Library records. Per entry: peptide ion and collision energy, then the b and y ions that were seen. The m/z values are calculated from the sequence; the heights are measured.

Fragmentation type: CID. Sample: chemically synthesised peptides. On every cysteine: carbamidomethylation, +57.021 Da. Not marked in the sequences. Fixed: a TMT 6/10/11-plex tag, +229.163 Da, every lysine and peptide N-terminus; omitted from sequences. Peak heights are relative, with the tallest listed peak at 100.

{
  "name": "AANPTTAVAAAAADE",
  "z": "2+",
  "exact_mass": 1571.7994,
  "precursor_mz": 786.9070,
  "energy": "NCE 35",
  "peaks": [[263.087,10,"y2+"],[372.244,10,"b2+"],[405.162,45,"y4+"],[476.199,35,"y5+"],[486.287,20,"b3+"],[547.236,25,"y6+"],[583.340,25,"b4+"],[618.273,50,"y7+"],[684.388,10,"b5+"],[717.341,20,"y8+"],[856.473,25,"b7+"],[889.426,5,"y10+"],[955.541,80,"b8+"],[1026.578,60,"b9+"],[1087.527,15,"y12+"],[1097.615,80,"b10+"],[1168.652,100,"b11+"],[1239.689,10,"b12+"]]
}

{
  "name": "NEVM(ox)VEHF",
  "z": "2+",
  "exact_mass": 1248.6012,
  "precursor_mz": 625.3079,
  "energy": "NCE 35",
  "peaks": [[303.145,25,"y2+"],[432.188,5,"y3+"],[473.256,6,"b2+"],[531.256,3,"y4+"],[542.768,100,"b7++"],[572.324,9,"b3+"],[678.292,2,"y5+"],[719.360,12,"b4+"],[777.360,3,"y6+"],[818.428,18,"b5+"],[947.471,65,"b6+"]]
}

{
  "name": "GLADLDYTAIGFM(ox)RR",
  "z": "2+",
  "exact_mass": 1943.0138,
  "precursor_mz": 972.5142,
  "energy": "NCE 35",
  "peaks": [[400.276,3,"b2+"],[471.313,4,"b3+"],[565.792,2,"y9++"],[586.340,53,"b4+"],[679.848,13,"y11++"],[682.345,1,"y5+"],[699.424,3,"b5+"],[737.361,1,"y12++"],[814.451,100,"b6+"],[829.422,1,"y14++"],[866.466,1,"y7+"],[885.458,10,"b14++"],[1078.562,3,"b8+"],[1130.578,39,"y9+"],[1149.599,2,"b9+"],[1245.604,2,"y10+"],[1262.683,3,"b10+"],[1358.688,18,"y11+"],[1657.837,2,"y14+"],[1769.909,7,"b14+"]]
}

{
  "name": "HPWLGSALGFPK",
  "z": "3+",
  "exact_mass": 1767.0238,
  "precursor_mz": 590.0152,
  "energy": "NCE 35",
  "peaks": [[237.168,4,"y2++"],[310.702,3,"y3++"],[367.229,2,"b1+"],[376.276,7,"y1+"],[382.226,2,"b4++"],[410.737,1,"b5++"],[454.253,2,"b6++"],[473.328,72,"y2+"],[474.789,30,"y7++"],[489.772,22,"b7++"],[546.314,48,"b8++"],[559.842,3,"y9++"],[574.824,54,"b9++"],[620.397,11,"y3+"],[648.359,100,"b10++"],[650.361,3,"b3+"],[677.418,25,"y4+"],[696.885,2,"b11++"],[701.408,1,"y11++"],[790.502,4,"y5+"],[978.536,1,"b7+"],[1148.641,1,"b9+"]]
}

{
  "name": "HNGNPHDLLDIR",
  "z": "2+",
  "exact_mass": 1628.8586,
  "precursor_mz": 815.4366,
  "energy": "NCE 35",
  "peaks": [[288.203,86,"y2+"],[367.229,8,"b1+"],[403.230,3,"y3+"],[443.728,1,"b6++"],[481.272,7,"b2+"],[501.241,9,"b7++"],[516.314,1,"y4+"],[538.294,4,"b3+"],[546.793,1,"y9++"],[557.783,8,"b8++"],[614.325,4,"b9++"],[629.398,70,"y5+"],[652.336,40,"b4+"],[671.839,25,"b10++"],[728.381,8,"b11++"],[744.425,6,"y6+"],[749.389,3,"b5+"],[881.484,2,"y7+"],[886.448,8,"b6+"],[978.537,24,"y8+"],[1001.475,73,"b7+"],[1092.580,3,"y9+"],[1114.559,5,"b8+"],[1149.601,8,"y10+"],[1227.643,5,"b9+"],[1263.644,9,"y11+"],[1342.670,100,"b10+"],[1455.754,4,"b11+"]]
}

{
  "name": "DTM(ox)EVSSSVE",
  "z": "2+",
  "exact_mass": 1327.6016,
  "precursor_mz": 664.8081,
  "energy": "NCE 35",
  "peaks": [[247.129,33,"y2+"],[508.225,67,"y5+"],[607.293,17,"y6+"],[821.391,100,"b5+"],[908.423,33,"b6+"],[995.455,33,"b7+"],[1082.487,50,"b8+"]]
}

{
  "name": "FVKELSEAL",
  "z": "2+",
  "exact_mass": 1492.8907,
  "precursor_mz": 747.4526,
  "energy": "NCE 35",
  "peaks": [[377.239,4,"b1+"],[476.307,4,"b2+"],[481.807,24,"b4++"],[538.349,24,"b5++"],[559.337,1,"y8++"],[581.865,24,"b6++"],[646.387,100,"b7++"],[681.905,92,"b8++"],[833.565,1,"b3+"],[962.608,2,"b4+"],[1018.598,6,"y7+"],[1075.692,3,"b5+"],[1117.667,6,"y8+"],[1162.724,1,"b6+"]]
}